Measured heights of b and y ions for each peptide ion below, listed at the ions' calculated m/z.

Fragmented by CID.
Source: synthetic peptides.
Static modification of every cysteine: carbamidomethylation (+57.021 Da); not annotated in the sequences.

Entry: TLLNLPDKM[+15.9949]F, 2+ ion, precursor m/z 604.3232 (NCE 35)
215.139[14] <b2>
313.122[6] <y2>
328.223[6] <b3>
441.217[6] <y3>
442.266[20] <b4>
497.257[16] <y8(2+)>
521.784[17] <b9(2+)>
553.799[3] <y9(2+)>
555.350[41] <b5>
556.244[8] <y4>
652.403[1] <b6>
653.296[100] <y5>
766.380[41] <y6>
767.430[13] <b7>
880.423[27] <y7>
895.525[24] <b8>
993.507[27] <y8>
1042.560[13] <b9>

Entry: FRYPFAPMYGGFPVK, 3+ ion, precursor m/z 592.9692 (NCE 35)
343.234[5] <y3>
356.184[1] <b5(2+)>
384.208[11] <y7(2+)>
391.703[24] <b6(2+)>
440.229[15] <b7(2+)>
467.240[6] <b3>
490.302[3] <y4>
498.255[100] <y9(2+)>
505.749[34] <b8(2+)>
533.773[15] <y10(2+)>
547.324[10] <y5>
564.293[2] <b4>
587.281[3] <b9(2+)>
604.345[31] <y6>
615.792[15] <b10(2+)>
644.303[7] <b11(2+)>
655.834[3] <y12(2+)>
711.361[6] <b5>
717.837[13] <b12(2+)>
737.365[2] <y13(2+)>
766.363[4] <b13(2+)>
767.409[25] <y7>
782.398[69] <b6>
815.897[12] <b14(2+)>
898.449[4] <y8>
995.502[11] <y9>
1010.492[5] <b8>

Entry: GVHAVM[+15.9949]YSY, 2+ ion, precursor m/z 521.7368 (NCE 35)
182.081[35] <y1>
183.100[2] <b4(2+)>
269.113[23] <y2>
294.156[2] <b3>
365.193[2] <b4>
387.684[3] <b7(2+)>
431.200[100] <b8(2+)>
432.177[17] <y3>
464.262[9] <b5>
579.212[8] <y4>
611.297[31] <b6>
749.317[1] <y6>
774.360[40] <b7>
861.392[91] <b8>

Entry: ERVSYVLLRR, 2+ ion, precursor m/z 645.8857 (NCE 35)
286.151[11] <b2>
331.220[1] <y2>
367.695[2] <b6(2+)>
385.219[8] <b3>
410.264[1] <y6(2+)>
424.237[4] <b7(2+)>
444.304[2] <y3>
453.780[5] <y7(2+)>
472.251[3] <b4>
480.779[10] <b8(2+)>
503.314[18] <y8(2+)>
557.388[3] <y4>
558.830[24] <b9(2+)>
581.364[79] <y9(2+)>
635.315[1] <b5>
734.383[3] <b6>
819.520[3] <y6>
847.467[5] <b7>
906.552[3] <y7>
960.551[11] <b8>
1005.620[8] <y8>
1116.652[100] <b9>
1161.721[1] <y9>

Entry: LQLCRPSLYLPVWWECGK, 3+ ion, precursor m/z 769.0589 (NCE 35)
242.150[3] <b2>
355.234[2] <b3>
364.165[6] <y3>
433.187[3] <y6(2+)>
484.771[3] <b8(2+)>
493.208[8] <y4>
531.247[50] <y8(2+)>
566.303[49] <b9(2+)>
587.789[12] <y9(2+)>
622.845[49] <b10(2+)>
669.321[4] <y10(2+)>
671.366[23] <b5>
679.287[23] <y5>
720.905[17] <b12(2+)>
725.863[5] <y11(2+)>
813.945[22] <b13(2+)>
855.451[2] <b7>
865.366[35] <y6>
895.956[3] <y14(2+)>
906.985[12] <b14(2+)>
964.435[7] <y7>
968.535[4] <b8>
971.506[9] <b15(2+)>
975.971[12] <y15(2+)>
1032.513[50] <y16(2+)>
1051.521[4] <b16(2+)>
1061.487[100] <y8>
1080.032[2] <b17(2+)>
1096.543[2] <y17(2+)>
1131.598[11] <b9>
1174.571[6] <y9>
1244.682[38] <b10>
1337.635[1] <y10>
1440.803[1] <b12>

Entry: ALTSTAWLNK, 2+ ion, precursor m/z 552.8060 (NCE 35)
185.128[19] <b2>
261.156[19] <y2>
286.176[19] <b3>
374.240[25] <y3>
460.745[56] <y8(2+)>
474.256[12] <b5>
545.293[31] <b6>
560.319[38] <y4>
631.356[44] <y5>
731.372[25] <b7>
732.404[25] <y6>
819.436[38] <y7>
844.456[19] <b8>
920.484[100] <y8>
958.499[12] <b9>

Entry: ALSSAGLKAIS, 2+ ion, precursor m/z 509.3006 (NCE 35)
185.128[8] <b2>
219.134[6] <y2>
272.160[3] <b3>
290.171[2] <y3>
359.193[1] <b4>
364.719[2] <b8(2+)>
400.237[22] <b9(2+)>
417.240[4] <y9(2+)>
418.266[12] <y4>
430.230[12] <b5>
456.779[100] <b10(2+)>
473.782[3] <y10(2+)>
487.251[3] <b6>
531.350[4] <y5>
588.372[28] <y6>
600.335[9] <b7>
659.409[6] <y7>
728.430[8] <b8>
746.441[5] <y8>
799.467[62] <b9>
833.473[18] <y9>
912.551[34] <b10>

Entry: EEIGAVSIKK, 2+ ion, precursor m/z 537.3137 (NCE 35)
259.092[33] <b2>
351.729[8] <y7(2+)>
372.177[25] <b3>
408.271[67] <y8(2+)>
464.261[8] <b9(2+)>
472.792[17] <y9(2+)>
475.324[50] <y4>
574.392[33] <y5>
645.429[17] <y6>
702.451[100] <y7>
815.535[67] <y8>

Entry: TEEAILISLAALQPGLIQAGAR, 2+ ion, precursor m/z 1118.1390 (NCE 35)
502.273[2] <y5>
615.357[3] <y6>
770.429[2] <b7>
785.463[1] <y8>
882.516[100] <y9>
970.546[2] <b9>
1010.574[35] <y10>
1041.583[7] <b10>
1123.658[8] <y11>
1194.695[9] <y12>
1225.704[43] <b12>
1265.732[7] <y13>
1353.762[22] <b13>
1378.817[1] <y14>
1465.849[4] <y15>
1578.933[1] <y16>
1620.921[2] <b16>
1734.005[3] <b17>
1933.100[1] <b19>